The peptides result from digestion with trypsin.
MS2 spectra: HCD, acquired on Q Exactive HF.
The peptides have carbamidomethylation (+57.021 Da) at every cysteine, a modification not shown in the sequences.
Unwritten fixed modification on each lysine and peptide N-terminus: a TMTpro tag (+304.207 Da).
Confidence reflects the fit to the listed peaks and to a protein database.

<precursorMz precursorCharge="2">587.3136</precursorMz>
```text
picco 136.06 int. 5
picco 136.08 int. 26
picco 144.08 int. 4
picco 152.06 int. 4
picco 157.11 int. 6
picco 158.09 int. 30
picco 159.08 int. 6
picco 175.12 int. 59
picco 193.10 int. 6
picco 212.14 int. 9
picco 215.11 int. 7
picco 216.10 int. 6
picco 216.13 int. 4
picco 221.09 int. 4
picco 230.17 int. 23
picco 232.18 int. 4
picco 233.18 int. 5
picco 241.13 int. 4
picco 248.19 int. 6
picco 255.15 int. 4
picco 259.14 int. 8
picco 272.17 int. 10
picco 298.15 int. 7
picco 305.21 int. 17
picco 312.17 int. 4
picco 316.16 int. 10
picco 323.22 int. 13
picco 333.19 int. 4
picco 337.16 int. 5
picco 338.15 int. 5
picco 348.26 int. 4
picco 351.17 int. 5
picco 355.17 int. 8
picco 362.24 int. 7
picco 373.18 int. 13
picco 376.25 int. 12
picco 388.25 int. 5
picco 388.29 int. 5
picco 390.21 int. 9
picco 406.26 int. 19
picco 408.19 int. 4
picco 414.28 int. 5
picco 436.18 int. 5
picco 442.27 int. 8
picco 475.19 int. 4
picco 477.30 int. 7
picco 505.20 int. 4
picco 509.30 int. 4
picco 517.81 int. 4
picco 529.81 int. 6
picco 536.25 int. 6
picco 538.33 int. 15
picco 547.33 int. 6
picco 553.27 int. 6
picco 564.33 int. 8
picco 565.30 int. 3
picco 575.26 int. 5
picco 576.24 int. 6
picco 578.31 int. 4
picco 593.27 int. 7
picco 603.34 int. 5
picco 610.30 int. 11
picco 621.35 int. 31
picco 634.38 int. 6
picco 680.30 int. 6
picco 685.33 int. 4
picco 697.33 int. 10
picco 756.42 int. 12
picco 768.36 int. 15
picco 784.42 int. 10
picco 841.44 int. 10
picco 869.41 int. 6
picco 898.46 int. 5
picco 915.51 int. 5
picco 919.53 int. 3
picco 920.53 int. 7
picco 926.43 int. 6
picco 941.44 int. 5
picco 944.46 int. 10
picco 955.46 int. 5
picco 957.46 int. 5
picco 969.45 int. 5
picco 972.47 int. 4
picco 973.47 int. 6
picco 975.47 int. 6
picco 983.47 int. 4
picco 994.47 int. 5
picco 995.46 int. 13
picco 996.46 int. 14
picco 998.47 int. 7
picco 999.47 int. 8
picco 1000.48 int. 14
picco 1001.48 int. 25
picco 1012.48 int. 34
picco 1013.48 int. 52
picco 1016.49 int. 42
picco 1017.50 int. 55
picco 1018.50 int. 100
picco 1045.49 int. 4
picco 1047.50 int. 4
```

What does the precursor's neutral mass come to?
A neutral mass of 1172.613 Da follows from (m/z − 1.00728) × 2.

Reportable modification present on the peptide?
No modification to report.

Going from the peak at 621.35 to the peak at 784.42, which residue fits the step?
Gap: 163.07 | Match: tyrosine (Y) | Residue mass: 163.06

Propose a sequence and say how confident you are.
TASGYGGTR
Match confidence: 99%

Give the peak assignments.
175.12 y1, 333.19 y3, 390.21 y4, 553.27 y5, 610.30 y6, 697.33 y7, 768.36 y8, 406.26 b1, 477.30 b2, 564.33 b3, 621.35 b4, 784.42 b5, 841.44 b6, 898.46 b7, 157.11 y1-H2O, 158.09 y1-NH3, 259.14 y2-NH3, 316.16 y3-NH3, 373.18 y4-NH3, 536.25 y5-NH3, 593.27 y6-NH3, 680.30 y7-NH3, 603.34 b4-H2O, 756.42 a5, 578.31 precursor-H2O^2, 216.10 int(ASG), 136.08 imm. Y, 305.21 intact tag

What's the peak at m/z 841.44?
m/z 841.44 = b6; the first 6 residues (TASGYG), charge 1+.

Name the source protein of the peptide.
Store-operated calcium entry-associated regulatory factor (Saraf, Q8R3Q0), residues 324 to 332.